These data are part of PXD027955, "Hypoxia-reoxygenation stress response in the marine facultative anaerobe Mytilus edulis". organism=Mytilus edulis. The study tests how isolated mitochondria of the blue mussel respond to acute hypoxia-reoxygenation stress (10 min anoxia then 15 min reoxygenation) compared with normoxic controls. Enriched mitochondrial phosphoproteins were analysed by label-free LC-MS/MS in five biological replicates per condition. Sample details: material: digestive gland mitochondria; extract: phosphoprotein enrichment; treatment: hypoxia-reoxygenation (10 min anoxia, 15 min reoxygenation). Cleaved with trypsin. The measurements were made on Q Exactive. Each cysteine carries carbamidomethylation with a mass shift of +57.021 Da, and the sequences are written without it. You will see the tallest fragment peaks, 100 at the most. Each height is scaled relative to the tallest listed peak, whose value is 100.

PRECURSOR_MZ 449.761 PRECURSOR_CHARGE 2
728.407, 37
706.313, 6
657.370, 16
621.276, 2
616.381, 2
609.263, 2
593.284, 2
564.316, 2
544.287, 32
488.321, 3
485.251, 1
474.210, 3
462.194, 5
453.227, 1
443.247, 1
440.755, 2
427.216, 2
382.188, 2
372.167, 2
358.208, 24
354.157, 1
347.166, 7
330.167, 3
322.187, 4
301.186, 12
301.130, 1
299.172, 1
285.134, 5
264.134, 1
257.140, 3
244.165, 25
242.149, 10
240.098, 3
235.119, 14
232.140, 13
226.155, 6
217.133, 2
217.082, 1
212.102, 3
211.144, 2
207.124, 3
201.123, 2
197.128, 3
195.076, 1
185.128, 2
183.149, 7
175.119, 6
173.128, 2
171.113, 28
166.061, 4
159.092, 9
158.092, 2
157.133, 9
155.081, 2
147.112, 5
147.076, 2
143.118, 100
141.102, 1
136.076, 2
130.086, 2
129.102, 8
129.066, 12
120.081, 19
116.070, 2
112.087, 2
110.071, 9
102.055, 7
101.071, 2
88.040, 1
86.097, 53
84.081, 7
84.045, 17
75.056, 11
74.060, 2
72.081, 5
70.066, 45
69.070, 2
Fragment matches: {"y1+": 147.112, "y2+": 244.165, "y3+": 301.186, "y4+": 358.208, "y5+": 544.287, "y6+": 657.370, "y7+": 728.407, "b2+": 171.113, "b3+": 242.149, "y1-H2O+": 129.102, "y1-NH3+": 130.086, "y2-H2O+": 226.155, "y5-NH3++": 264.134, "a2+": 143.118, "precursor-H2O++": 440.755, "int GP": 155.081, "int IA-CO": 157.133, "int IA": 185.128, "int GGP": 212.102, "int WGG": 301.130, "Imm-P": 70.066, "Imm-K-NH3": 84.081, "Imm-L/I": 86.097, "Imm-W": 159.092}
Top hit: GIALWGGPK
ID confidence: high, 99%
Modified residues: none
Formula: C43H67N11O10
Monoisotopic mass: 897.5072 Da
Explained intensity: 67%
Bond coverage: 7 of 8
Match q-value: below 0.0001
Residues whose order the peaks leave open: G1-I2
Probably co-isolated: EQPHFPFDDGR/3 at m/z 448.87, with y1+ 175.119, y2+ 232.140, y3+ 347.166, y4+ 462.194, y5+ 609.263, y6+ 706.313